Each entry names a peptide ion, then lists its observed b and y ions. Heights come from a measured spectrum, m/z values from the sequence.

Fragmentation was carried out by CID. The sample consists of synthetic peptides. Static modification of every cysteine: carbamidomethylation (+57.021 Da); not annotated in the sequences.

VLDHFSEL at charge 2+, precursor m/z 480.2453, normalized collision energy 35
213.160 12 b2
233.126 1 b4++
261.145 4 y2
328.187 2 b3
348.177 4 y3
350.177 1 b6++
414.698 40 b7++
430.711 2 y7++
465.246 6 b4
495.245 2 y4
612.314 7 b5
632.304 2 y5
699.346 21 b6
747.331 44 y6
828.389 100 b7
860.415 7 y7

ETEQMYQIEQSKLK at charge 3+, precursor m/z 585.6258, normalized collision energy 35
194.650 1 y3++
231.098 1 b2
238.166 1 y4++
260.197 1 y2
302.195 2 y5++
360.140 1 b3
366.716 5 y6++
388.292 1 y3
423.258 10 y7++
475.324 1 y4
487.287 27 y8++
488.199 1 b4
568.819 67 y9++
603.382 1 y5
619.239 1 b5
634.339 100 y10++
698.369 73 y11++
732.425 1 y6
748.340 1 b12++
762.890 22 y12++
782.303 1 b6
804.882 1 b13++
813.414 1 y13++
845.509 1 y7
910.361 1 b7
973.568 1 y8
1023.445 1 b8
1136.631 1 y9
1152.488 1 b9

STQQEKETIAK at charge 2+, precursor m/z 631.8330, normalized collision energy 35
189.087 5 b2
218.150 62 y2
281.166 5 y5++
317.146 7 b3
331.234 20 y3
345.213 2 y6++
416.196 3 b7++
432.282 98 y4
445.204 26 b4
466.720 5 b8++
473.764 5 y8++
523.262 14 b9++
537.793 100 y9++
558.780 14 b10++
561.324 66 y5
574.247 49 b5
588.317 53 y10++
689.419 94 y6
702.342 13 b6
818.462 96 y7
831.384 46 b7
932.432 34 b8
946.520 83 y8
1045.516 65 b9
1074.579 23 y9
1116.553 71 b10
1175.627 1 y10

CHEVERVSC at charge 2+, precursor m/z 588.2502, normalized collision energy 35
179.048 9 y1
266.081 17 y2
298.097 59 b2
365.149 3 y3
406.179 5 b6++
427.139 36 b3
455.714 10 b7++
499.230 41 b8++
508.235 28 y8++
521.250 20 y4
526.208 19 b4
650.293 40 y5
655.250 8 b5
749.361 58 y6
811.352 7 b6
878.404 100 y7
910.420 23 b7
997.452 16 b8
1015.463 1 y8

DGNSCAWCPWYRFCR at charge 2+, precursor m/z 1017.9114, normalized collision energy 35
335.150 1 y2
374.131 1 b4
482.218 1 y3
534.161 1 b5
542.761 1 y7++
605.198 1 b6
622.776 1 y8++
638.319 1 y4
715.816 1 y9++
751.334 2 y10++
777.306 1 b12++
791.278 1 b7
801.382 1 y5
831.350 1 y11++
850.840 1 b13++
874.866 1 y12++
930.856 1 b14++
931.887 2 y13++
960.398 100 y14++
987.462 1 y6
1048.361 1 b9
1084.515 2 y7
1234.440 1 b10
1244.545 1 y8
1397.504 1 b11
1430.625 1 y9
1501.662 1 y10
1553.605 1 b12
1661.692 1 y11
1700.673 1 b13
1860.704 1 b14
1862.767 1 y13

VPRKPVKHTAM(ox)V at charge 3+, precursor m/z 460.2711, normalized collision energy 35
197.128 1 b2
241.166 1 b4++
265.122 34 y2
287.636 1 y5++
289.692 4 b5++
336.159 3 y3
339.227 3 b6++
353.230 3 b3
403.274 21 b7++
437.206 2 y4
449.744 7 y8++
471.803 4 b8++
481.325 7 b4
513.792 2 y9++
522.327 11 b9++
557.846 100 b10++
574.265 6 y5
578.377 3 b5
591.842 2 y10++
631.364 84 b11++
640.369 41 y11++
677.446 2 b6
702.360 5 y6
801.429 1 y7
805.541 2 b7
898.482 1 y8
942.600 1 b8
1026.576 1 y9
1043.647 1 b9

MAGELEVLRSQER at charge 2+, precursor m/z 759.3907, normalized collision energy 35
260.106 10 b3
304.162 5 y2
389.149 12 b4
432.220 11 y3
444.257 49 y7++
500.268 15 b9++
502.233 11 b5
508.778 20 y8++
519.252 42 y4
565.320 100 y9++
607.814 1 b11++
631.276 13 b6
658.352 71 y11++
672.335 4 b12++
675.353 3 y5
693.870 13 y12++
730.344 19 b7
788.437 5 y6
843.428 6 b8
887.506 17 y7
999.529 79 b9
1016.548 7 y8
1086.561 5 b10
1129.632 8 y9
1214.620 14 b11
1258.675 1 y10
1315.696 10 y11
1343.662 69 b12
1386.734 1 y12

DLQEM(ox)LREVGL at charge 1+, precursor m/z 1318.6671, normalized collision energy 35
417.234 1 y4
486.219 1 b4
573.336 2 y5
633.255 1 b5
686.420 4 y6
746.339 1 b6
833.455 9 y7
902.440 4 b7
962.498 2 y8
1031.483 5 b8
1090.556 3 y9
1130.551 4 b9
1187.573 11 b10
1203.640 100 y10

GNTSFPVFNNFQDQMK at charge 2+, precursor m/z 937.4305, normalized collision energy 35
273.119 1 b3
278.153 1 y2
360.151 1 b4
406.212 2 y3
507.220 4 b5
521.239 5 y4
586.264 1 y9++
604.273 1 b6
649.297 5 y5
684.324 16 y11++
703.341 3 b7
757.858 13 y12++
796.366 5 y6
850.409 3 b8
851.898 4 y14++
910.409 11 y7
964.452 1 b9
1024.452 16 y8
1078.495 1 b10
1171.520 25 y9
1225.564 2 b11
1270.589 3 y10
1353.622 2 b12
1367.641 100 y11
1468.649 3 b13
1514.710 6 y12
1596.708 2 b14
1601.742 1 y13
1727.748 2 b15

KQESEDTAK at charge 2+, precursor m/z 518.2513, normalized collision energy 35
147.113 1 y1
218.150 4 y2
257.161 54 b2
319.198 6 y3
359.156 6 b6++
386.203 10 b3
390.175 17 y7++
409.680 6 b7++
434.225 11 y4
454.204 40 y8++
473.235 39 b4
650.299 5 y6
717.305 9 b6
779.342 85 y7
818.353 5 b7
889.390 21 b8
907.400 100 y8

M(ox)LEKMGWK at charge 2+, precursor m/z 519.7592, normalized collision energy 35
147.113 2 y1
261.127 45 b2
261.131 45 y4++
325.156 3 b5++
325.178 3 y5++
333.192 18 y2
389.699 21 y6++
390.169 99 b3
390.214 99 y3
446.241 26 y7++
446.706 26 b7++
649.305 100 b5
649.349 100 y5
706.326 24 b6
778.392 96 y6
891.476 37 y7
892.406 75 b7

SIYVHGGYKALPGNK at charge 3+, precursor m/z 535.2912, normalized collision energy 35
201.123 4 b2
208.119 1 y4++
261.156 1 y2
300.179 1 y6++
300.661 1 b5++
329.171 1 b6++
357.682 1 b7++
364.187 2 b3
364.227 2 y7++
415.230 3 y4
445.758 1 y8++
463.255 1 b4
474.269 1 y9++
502.780 4 y10++
503.261 4 b9++
528.314 1 y5
571.309 10 y11++
595.322 2 b11++
599.351 2 y6
600.314 1 b5
620.844 12 y12++
657.336 1 b6
672.359 1 b13++
702.375 100 y13++
714.357 1 b7
727.446 1 y7
729.380 2 b14++
877.420 1 b8
890.509 1 y8
947.531 1 y9
1004.552 1 y10
1005.515 1 b9
1076.552 1 b10
1189.636 1 b11
1343.711 1 b13

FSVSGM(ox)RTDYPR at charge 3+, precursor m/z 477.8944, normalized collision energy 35
175.119 1 y1
218.121 1 y3++
235.108 13 b2
272.172 1 y2
326.158 1 y5++
334.176 1 b3
391.187 1 b7++
404.209 1 y6++
421.208 2 b4
435.235 6 y3
441.711 1 b8++
477.727 1 y7++
478.230 1 b5
499.224 2 b9++
506.237 13 y8++
549.753 39 y9++
550.262 31 y4
580.756 1 b10++
599.288 100 y10++
625.265 1 b6
629.282 1 b11++
642.804 35 y11++
651.310 1 y5
781.366 1 b7
807.411 1 y6
997.441 1 b9